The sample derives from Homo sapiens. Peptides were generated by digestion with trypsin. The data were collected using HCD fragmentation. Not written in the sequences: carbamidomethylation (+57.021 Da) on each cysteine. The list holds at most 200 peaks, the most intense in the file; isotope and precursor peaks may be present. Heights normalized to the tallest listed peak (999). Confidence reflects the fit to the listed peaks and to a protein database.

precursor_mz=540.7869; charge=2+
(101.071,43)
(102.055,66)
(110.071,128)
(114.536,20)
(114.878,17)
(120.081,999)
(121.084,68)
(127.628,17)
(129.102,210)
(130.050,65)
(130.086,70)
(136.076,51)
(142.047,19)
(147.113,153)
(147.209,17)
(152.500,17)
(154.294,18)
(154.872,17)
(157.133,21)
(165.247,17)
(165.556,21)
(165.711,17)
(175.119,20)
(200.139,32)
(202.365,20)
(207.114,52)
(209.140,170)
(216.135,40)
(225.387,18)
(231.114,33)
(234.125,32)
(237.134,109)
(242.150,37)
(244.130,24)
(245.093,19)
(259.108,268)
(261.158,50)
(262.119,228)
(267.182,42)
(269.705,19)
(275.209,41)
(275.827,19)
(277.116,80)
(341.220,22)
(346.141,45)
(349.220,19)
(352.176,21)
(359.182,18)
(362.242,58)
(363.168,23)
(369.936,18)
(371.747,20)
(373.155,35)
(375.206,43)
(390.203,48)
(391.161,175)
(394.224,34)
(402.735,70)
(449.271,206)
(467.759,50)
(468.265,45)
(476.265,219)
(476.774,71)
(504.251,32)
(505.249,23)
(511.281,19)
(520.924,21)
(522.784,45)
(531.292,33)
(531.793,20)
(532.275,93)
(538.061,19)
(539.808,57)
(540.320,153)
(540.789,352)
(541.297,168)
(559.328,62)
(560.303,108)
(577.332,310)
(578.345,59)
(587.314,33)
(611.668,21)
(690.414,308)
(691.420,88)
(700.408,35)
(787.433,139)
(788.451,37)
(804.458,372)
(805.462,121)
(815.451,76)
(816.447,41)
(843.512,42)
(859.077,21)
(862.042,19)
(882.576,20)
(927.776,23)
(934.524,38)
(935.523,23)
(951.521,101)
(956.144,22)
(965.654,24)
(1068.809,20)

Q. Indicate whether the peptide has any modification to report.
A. Yes, the peptide bears acetylation on the N-terminus.

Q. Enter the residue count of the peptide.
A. 9 residues long.

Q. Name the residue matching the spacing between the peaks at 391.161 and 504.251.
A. That is a gap of 113.090, so it matches leucine or isoleucine (L/I) (residue mass 113.084).

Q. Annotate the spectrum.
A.
- 120.081: immonium F
- 804.458: y(7)
- 540.789: p^2
- 577.332: y(5)
- 690.414: y(6)
- 259.108: b(2)-H2O
- 262.119: int. FN
- 476.265: y(8)^2
- 129.102: y(1)-H2O
- 449.271: y(4)
- 391.161: b(3)
- 147.113: y(1)
- 787.433: y(7)-NH3
- 805.462: y(7) M+1
- 560.303: y(5)-NH3
- 951.521: y(8)
- 532.275: p-NH3^2
- 691.420: y(6) M+1
- 277.116: b(2)
- 402.735: y(7)^2
- 130.086: y(1)-NH3
- 121.084: immonium F M+1
- 102.055: a(1)
- 130.050: b(1)
- 559.328: y(5)-H2O
- 362.242: y(3)
- 467.759: y(8)-NH3^2
- 468.265: y(8)-NH3^2 M+1
- 101.071: immonium Q
- 275.209: y(2)
- 216.135: y(4)-H2O^2
- 242.150: int. LQ
- 373.155: b(3)-H2O
- 394.224: y(7)-NH3^2
- 504.251: b(4)
- 234.125: int. FN-CO
- 363.168: a(3)

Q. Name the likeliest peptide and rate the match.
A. [Acetyl]-SFNLQSSKK
Posterior probability: 0.99
Other possibilities: none in contention

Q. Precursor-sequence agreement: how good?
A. m/z calculated: 540.7878. Resulting error: -1.7 ppm.

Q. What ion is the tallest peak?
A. Peak at m/z 120.081, assigned immonium F: the immonium ion of phenylalanine.

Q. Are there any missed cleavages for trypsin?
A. 1 left uncut: after K8.